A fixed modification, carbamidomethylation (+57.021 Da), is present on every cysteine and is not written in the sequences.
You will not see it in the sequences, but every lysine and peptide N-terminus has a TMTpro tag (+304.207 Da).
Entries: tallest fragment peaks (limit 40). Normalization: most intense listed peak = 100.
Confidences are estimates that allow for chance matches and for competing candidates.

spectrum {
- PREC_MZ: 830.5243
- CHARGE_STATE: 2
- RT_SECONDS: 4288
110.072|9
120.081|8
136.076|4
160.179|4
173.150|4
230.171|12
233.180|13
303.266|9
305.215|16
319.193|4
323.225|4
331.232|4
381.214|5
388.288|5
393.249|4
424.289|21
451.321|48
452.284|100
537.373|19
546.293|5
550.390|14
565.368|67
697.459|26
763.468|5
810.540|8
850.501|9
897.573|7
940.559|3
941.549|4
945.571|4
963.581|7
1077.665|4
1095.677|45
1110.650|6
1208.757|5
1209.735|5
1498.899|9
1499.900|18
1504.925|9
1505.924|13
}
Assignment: FIPTSIFVK - almost certain
Modifications: only the fixed ones; Molecular formula: C69[13C]14H132N12[15N]4O18; Calculated mass: 1659.0257 Da; Error: +5.0 ppm; Intensity explained: 75%; Organism: Homo sapiens; Observed mass: 1659.034 Da; Order taken from the database: P3-T4
Assignments:
ion	m/z
b(1)	452.284
b(2)	565.368
y(1)	451.321
y(7)	1095.677
y(3)	697.459
a(1)	424.289
a(2)	537.373
intact tag	305.215
y(2)	550.390
b(5)	850.501
F immonium	120.081
y(4)	810.540
b(6)	963.581
y(5)	897.573
b(7)	1110.650
b(4)	763.468
PTSIF internal	546.293
y(8)	1208.757
b(6)-H2O	945.571
y(7)-H2O	1077.665

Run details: The sample under study is from Homo sapiens. Sample details: material: cells; health: childhood B cell precursor acute lymphoblastic leukemia; extract: soluble protein after heat treatment; fraction: 55. Peptides were generated by digestion with trypsin. MS2 spectra: HCD, acquired on Q Exactive HF.